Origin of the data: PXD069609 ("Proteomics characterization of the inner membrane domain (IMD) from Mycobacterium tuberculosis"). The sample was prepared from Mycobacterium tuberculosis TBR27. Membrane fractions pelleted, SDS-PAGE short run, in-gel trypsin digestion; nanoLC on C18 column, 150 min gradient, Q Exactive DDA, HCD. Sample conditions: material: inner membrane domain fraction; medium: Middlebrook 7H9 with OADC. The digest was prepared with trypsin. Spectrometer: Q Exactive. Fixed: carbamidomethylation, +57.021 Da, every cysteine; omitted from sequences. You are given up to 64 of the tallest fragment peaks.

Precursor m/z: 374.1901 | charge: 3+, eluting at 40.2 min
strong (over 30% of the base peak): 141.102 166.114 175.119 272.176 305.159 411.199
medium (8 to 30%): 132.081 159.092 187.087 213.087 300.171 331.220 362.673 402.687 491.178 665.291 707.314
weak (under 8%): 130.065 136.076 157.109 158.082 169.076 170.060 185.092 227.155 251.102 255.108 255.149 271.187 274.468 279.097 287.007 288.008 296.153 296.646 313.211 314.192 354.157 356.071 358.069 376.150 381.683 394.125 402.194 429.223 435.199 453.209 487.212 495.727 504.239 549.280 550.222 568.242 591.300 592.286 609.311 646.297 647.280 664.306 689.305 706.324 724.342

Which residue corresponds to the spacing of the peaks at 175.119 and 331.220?
The separation is 156.101, consistent with arginine (R) at residue mass 156.101.

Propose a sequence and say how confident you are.
#1 LWPDYDRR, probability 0.99

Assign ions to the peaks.
136.08 Imm-Y
157.11 y1-H2O
159.09 Imm-W
166.11 y2++
175.12 y1
185.09 internal-PD-CO
213.09 internal-PD
251.10 internal-DY-CO
272.18 a2
274.47 y6+++
279.10 internal-DY
296.15 y4-H2O++
296.65 y4-NH3++
300.17 b2
305.16 y4++
313.21 y2-H2O
314.19 y2-NH3
331.22 y2
354.16 y5-NH3++
362.67 y5++
376.15 internal-PDY
394.13 internal-DYD
402.19 y6-H2O++
402.69 y6-NH3++
411.20 y6++
429.22 y3-NH3
435.20 internal-YDR
491.18 internal-PDYD
495.73 y7-NH3++
504.24 y7++
550.22 internal-DYDR
591.30 y4-H2O
592.29 y4-NH3
609.31 y4
647.28 internal-PDYDR
706.32 y5-H2O
707.31 y5-NH3
724.34 y5